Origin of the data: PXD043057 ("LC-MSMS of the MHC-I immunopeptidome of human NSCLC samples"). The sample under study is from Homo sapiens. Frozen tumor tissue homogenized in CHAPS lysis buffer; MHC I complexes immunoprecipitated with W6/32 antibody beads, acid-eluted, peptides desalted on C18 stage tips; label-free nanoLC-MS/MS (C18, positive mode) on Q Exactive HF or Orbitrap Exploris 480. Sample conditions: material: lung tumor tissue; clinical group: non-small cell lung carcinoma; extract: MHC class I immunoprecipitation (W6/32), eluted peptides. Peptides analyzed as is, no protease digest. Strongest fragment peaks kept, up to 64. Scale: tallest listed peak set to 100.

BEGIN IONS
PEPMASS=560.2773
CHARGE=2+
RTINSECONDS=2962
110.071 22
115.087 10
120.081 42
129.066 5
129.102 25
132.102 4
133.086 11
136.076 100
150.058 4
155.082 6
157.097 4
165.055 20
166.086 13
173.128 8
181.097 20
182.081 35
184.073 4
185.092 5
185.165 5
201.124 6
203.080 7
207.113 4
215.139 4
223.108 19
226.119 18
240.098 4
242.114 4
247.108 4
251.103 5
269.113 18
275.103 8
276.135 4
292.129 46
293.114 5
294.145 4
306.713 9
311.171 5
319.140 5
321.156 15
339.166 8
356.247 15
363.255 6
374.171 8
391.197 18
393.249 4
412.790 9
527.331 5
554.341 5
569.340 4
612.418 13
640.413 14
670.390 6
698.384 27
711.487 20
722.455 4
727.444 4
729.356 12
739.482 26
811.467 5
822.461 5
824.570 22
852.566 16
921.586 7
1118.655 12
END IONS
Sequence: YQVPGPSPQF [0.99]
Chemical formula: C53H74N12O15
Monoisotopic mass: 1118.5397 Da
Precursor mass error: +0.3 ppm
Share of listed intensity explained: 33%
Backbone bonds with an ion: 5 of 9
From protein: Breast cancer anti-estrogen resistance protein 1 (BCAR1, P56945)
Protein positions: 128-137
Taxon: Homo sapiens
Neutral mass: 1118.540 Da
Interpreted peaks: 120.081 -> imm F, 136.076 -> imm Y, 166.086 -> y1, 242.114 -> internal-GPS, 275.103 -> b2-NH3, 276.135 -> y2-H2O, 292.129 -> b2, 294.145 -> y2, 339.166 -> internal-PGPS, 374.171 -> b3-NH3, 391.197 -> b3, 729.356 -> b7